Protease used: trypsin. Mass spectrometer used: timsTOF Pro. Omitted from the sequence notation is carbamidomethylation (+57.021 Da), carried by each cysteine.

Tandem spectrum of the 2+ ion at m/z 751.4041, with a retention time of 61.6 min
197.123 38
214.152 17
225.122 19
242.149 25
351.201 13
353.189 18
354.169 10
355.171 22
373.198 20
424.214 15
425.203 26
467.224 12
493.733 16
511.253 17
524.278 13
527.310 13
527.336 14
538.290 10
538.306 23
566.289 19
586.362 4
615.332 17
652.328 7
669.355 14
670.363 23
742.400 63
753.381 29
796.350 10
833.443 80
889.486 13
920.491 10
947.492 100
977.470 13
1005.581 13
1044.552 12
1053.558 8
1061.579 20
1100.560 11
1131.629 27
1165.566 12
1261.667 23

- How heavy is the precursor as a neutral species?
  With 1.00728 as the proton mass, (m/z − 1.00728) × 2 = 1500.794 Da.

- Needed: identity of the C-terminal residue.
  Arginine, i.e. R.

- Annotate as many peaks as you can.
  y3 +YER at 467.224, y4 +V at 566.289, y7 +PGI at 833.443, y8 +N at 947.492, b2 +QI at 242.149, b6 at 669.355, b2-NH3 at 225.122, b3-NH3 at 354.169, b4-H2O at 424.214, b4-NH3 at 425.203, b5-NH3 at 538.290, b6-NH3 at 652.328, a2 at 214.152, p-H2O++ at 742.400

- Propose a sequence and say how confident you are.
    QIEAINPGIVYER: 0.99

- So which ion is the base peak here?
  Ion y8 is the peak at m/z 947.492: the last 8 residues (NPGIVYER), charge 1+.